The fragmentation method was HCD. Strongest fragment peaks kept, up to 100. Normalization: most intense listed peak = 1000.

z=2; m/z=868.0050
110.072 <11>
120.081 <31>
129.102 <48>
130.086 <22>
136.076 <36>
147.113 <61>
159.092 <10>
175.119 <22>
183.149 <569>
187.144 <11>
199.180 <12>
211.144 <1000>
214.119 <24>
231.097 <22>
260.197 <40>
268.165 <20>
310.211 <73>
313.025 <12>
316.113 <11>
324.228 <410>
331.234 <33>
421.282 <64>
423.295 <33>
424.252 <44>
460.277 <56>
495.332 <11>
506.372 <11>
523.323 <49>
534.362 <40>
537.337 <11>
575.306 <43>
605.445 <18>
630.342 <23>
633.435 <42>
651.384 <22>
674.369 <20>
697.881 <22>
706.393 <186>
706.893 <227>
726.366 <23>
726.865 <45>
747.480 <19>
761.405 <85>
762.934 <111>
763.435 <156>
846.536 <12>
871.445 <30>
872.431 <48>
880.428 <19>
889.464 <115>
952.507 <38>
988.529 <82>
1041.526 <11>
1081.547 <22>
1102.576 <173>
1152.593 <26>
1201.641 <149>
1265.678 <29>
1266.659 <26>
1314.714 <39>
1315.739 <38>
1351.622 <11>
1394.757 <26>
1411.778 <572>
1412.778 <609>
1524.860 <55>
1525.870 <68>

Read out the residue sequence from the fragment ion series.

Precursor (2+) at m/z 868.0050: neutral mass 1733.995 Da.

The y-ion series, read from the C-terminus, with a start of 19.018 (water plus a proton):
y1 147.113: +128.095 = K
y2 260.197: +113.084 = L/I
y3 331.234: +71.037 = A
y4 460.277: +129.043 = E
y5 575.306: +115.029 = D
y6 674.369: +99.063 = V
y7 761.405: +87.036 = S
y8 889.464: +128.059 = Q
y9 988.529: +99.065 = V
y10 1102.576: +114.047 = N
y11 1201.641: +99.065 = V
y12 1314.714: +113.073 = L/I
y13 1411.778: +97.064 = P
y14 1524.860: +113.082 = L/I
Between the last y ion and the whole peptide (MH+): 210.14 = tentatively L/I + P, order unknown

From a start of one proton (1.007), the b ions read from the N-terminal end:
b2 211.144: +210.137 = tentatively L/I + P, order unknown
b3 324.228: +113.084 = L/I
b4 421.282: +97.054 = P
b5 534.362: +113.080 = L/I
b6 633.435: +99.073 = V
b7 747.480: +114.045 = N
b8 846.536: +99.056 = V

Sequence with mass gaps: [gap 210.137]LPLVNVQSVDEALK. Each L may be isoleucine.

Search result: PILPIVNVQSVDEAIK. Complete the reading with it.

210.137 Da is PI, whose residues add up to 210.137.
Total: 1733.993 Da calculated, 1733.995 Da from the precursor.

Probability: 99%
Fragment ions:
m/z 129.10: y(1)-H2O
m/z 130.09: y(1)-NH3
m/z 147.11: y(1)
m/z 183.15: a(2)
m/z 211.14: b(2)
m/z 214.12: internal VN
m/z 260.20: y(2)
m/z 310.21: internal PIV
m/z 316.11: internal DEA
m/z 324.23: b(3)
m/z 331.23: y(3)
m/z 421.28: b(4)
m/z 423.30: internal LPIV
m/z 424.25: internal PIVN
m/z 460.28: y(4)
m/z 506.37: a(5)
m/z 523.32: internal PIVNV
m/z 534.36: b(5)
m/z 575.31: y(5)
m/z 633.44: b(6)
m/z 651.38: internal PIVNVQ
m/z 674.37: y(6)
m/z 697.88: y(13)-NH3++
m/z 706.39: y(13)++
m/z 706.89: y(13)++ isotope
m/z 747.48: b(7)
m/z 761.41: y(7)
m/z 762.93: y(14)++
m/z 763.44: y(14)++ isotope
m/z 846.54: b(8)
m/z 871.45: y(8)-H2O
m/z 872.43: y(8)-NH3
m/z 889.46: y(8)
m/z 988.53: y(9)
m/z 1102.58: y(10)
m/z 1201.64: y(11)
m/z 1314.71: y(12)
m/z 1394.76: y(13)-NH3
m/z 1411.78: y(13)
m/z 1412.78: y(13) isotope
m/z 1524.86: y(14)
m/z 1525.87: y(14) isotope